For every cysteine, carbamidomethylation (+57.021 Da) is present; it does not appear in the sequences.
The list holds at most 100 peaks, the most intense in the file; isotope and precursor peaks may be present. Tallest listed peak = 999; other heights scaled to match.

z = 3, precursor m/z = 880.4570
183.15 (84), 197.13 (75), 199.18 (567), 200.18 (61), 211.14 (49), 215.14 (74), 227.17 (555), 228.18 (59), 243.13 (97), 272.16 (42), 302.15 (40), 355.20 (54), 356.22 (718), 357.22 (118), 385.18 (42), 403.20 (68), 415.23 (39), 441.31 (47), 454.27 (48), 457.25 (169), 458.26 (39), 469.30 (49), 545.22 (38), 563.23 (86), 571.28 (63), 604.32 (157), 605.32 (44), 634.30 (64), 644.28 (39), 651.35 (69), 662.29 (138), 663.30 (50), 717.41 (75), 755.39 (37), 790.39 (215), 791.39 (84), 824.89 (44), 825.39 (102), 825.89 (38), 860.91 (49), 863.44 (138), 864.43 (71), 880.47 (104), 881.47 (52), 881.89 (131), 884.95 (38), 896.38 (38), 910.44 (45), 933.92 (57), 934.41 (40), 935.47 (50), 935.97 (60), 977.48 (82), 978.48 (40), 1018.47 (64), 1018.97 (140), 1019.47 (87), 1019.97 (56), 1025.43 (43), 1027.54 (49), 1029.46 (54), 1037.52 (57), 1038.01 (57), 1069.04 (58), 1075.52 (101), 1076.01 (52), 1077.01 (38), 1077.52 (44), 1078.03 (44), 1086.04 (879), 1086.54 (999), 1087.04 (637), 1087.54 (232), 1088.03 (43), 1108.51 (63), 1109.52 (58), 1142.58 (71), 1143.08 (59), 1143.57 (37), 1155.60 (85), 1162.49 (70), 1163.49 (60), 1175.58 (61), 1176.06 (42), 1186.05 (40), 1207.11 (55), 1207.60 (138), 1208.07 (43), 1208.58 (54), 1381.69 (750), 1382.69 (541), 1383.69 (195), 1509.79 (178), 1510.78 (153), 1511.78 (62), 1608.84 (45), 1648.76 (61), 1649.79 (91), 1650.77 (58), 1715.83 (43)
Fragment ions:
  457.25 y4
  604.32 y5
  717.41 y6
  1027.54 y8
  1155.60 y10
  1381.69 y12
  1509.79 y13
  755.39 y13++
  1608.84 y14
  884.95 y15++
  935.47 y16++
  1037.52 y18++
  1086.04 y19++
  1142.58 y20++
  1207.11 y21++
  227.17 b2
  356.22 b3
  469.30 b4
  863.44 y7-NH3
  634.30 y11-NH3++
  199.18 a2
  441.31 a4
  183.15 int. IP-CO
  211.14 int. IP
  215.14 int. IE-CO
  243.13 int. IE
  302.15 int. PGF
  355.20 int. KPE
  403.20 int. PGFT
  415.23 int. IPGF
  454.27 int. VKPE
  563.23 int. PGFTC
  662.29 int. PGFTCV
  200.18 a2 isotope
  228.18 b2 isotope
  357.22 b3 isotope
  458.26 y4 isotope
  605.32 y5 isotope
  663.30 int. PGFTCV isotope
  864.43 y7-NH3 isotope
  935.97 y16++ isotope
  1038.01 y18++ isotope
  1086.54 y19++ isotope
  1087.04 y19++ 2nd isotope
  1087.54 y19++ 3rd isotope
  1143.08 y20++ isotope
  1382.69 y12 isotope
  1383.69 y12 2nd isotope
Proposed peptides:
1. LIEIPGFTCVKPEGAFYLFPNAR (highly likely, 90%)
Molecular formula: C125H187N29O32S; Monoisotopic mass: 2638.3618 Da; Mass error: -4.8 ppm; Explained intensity: 72%; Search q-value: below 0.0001; Protein: Aminotransferase (BATR1942_09045, A0ABM5LXR9); Precursor neutral mass: 2638.349 Da; Order not fixed by the main ion series: G6-F7, P12-E13, G14-A15, F16-Y17, P20-R23

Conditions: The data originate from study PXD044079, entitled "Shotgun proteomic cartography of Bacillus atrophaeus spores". The sample originates from Bacillus atrophaeus ATCC 9372. Recorded for this sample: strain: ATCC 9372; material: spores; extract: SDS-PAGE single band, trypsin digest. Enzyme used for proteolysis: trypsin. The mass spectrometer was Q Exactive HF.